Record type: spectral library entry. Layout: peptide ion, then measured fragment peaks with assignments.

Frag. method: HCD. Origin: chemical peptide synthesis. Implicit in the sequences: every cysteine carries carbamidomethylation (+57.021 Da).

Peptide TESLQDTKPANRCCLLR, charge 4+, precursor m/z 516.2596
129.102 46
140.071 32
168.066 23
173.128 72 int. SL-CO
185.092 31
201.123 29 int. SL
203.103 254 a(2)
207.113 15
231.097 168 b(2)
318.129 14 b(3)
387.199 18 y(9)(3+)
463.580 43 y(11)(3+)
496.494 18
496.745 24
501.922 20 y(12)(3+)
507.506 14
507.754 14
511.757 124 precursor-H2O(4+)
512.008 134 precursor-NH3(4+)
538.605 37
538.935 66
544.608 101 y(13)(3+)
580.295 284 y(9)(2+)
582.303 85 y(14)(3+)
605.310 34
605.642 53
611.314 999 y(15)(3+)
617.344 28
642.321 13
644.343 30 y(10)(2+)
648.324 87
654.328 131 y(16)(3+)
656.870 36
659.855 24
667.660 18
673.318 16
694.866 50 y(11)(2+)
752.380 92 y(12)(2+)
807.897 21 y(13)-NH3(2+)
816.409 87 y(13)(2+)
Estimated confidence: 0.99